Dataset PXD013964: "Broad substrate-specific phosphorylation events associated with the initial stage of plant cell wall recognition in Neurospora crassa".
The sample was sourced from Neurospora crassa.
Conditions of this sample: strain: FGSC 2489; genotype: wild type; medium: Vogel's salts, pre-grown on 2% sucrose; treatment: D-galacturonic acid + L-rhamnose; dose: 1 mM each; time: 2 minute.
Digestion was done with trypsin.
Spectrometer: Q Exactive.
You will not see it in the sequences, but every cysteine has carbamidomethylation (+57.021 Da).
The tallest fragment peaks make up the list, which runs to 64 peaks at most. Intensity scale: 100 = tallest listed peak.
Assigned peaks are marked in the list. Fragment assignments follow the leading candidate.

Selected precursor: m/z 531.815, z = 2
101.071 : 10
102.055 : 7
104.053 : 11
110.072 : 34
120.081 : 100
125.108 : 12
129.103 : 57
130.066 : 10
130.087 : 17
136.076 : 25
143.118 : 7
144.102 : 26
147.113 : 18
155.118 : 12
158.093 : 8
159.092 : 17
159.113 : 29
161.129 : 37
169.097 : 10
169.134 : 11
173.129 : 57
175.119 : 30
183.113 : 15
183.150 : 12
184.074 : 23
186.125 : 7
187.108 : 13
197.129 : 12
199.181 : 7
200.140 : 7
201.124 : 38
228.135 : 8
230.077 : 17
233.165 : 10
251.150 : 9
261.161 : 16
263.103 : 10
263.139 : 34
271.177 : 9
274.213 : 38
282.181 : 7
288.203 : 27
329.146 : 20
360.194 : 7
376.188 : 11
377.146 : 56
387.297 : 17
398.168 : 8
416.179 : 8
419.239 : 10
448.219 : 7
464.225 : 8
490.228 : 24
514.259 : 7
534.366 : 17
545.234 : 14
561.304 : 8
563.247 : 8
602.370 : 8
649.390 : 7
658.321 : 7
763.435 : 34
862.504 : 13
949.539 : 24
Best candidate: unknown